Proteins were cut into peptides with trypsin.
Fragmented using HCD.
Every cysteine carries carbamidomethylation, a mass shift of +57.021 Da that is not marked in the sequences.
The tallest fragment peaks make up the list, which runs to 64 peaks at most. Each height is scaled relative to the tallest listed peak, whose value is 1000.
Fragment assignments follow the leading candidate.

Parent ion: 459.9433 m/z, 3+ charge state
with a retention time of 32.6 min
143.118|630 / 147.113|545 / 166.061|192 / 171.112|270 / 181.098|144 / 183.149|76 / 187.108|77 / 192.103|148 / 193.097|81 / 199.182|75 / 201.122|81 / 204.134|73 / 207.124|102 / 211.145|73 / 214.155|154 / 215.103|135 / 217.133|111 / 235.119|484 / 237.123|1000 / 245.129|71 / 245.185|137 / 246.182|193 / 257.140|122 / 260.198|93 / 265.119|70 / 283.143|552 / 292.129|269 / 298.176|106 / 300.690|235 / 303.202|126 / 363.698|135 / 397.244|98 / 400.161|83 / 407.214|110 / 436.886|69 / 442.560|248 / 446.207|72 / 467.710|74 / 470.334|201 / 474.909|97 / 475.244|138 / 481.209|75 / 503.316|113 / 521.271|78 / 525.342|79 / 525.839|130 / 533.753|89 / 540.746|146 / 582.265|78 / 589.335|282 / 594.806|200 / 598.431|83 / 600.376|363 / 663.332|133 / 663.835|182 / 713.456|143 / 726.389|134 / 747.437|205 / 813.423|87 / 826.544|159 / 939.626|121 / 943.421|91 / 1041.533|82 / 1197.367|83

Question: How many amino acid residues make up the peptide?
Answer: The peptide has 11 residues.

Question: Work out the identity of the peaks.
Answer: 147.113 = y1, 260.198 = y2, 470.334 = y4, 598.431 = y5, 713.456 = y6, 826.544 = y7, 939.626 = y8, 525.342 = y9-H2O^2, 525.839 = y9-NH3^2, 283.143 = a2

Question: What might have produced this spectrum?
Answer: FYQIIDKPIIK
Assignment confidence: almost certain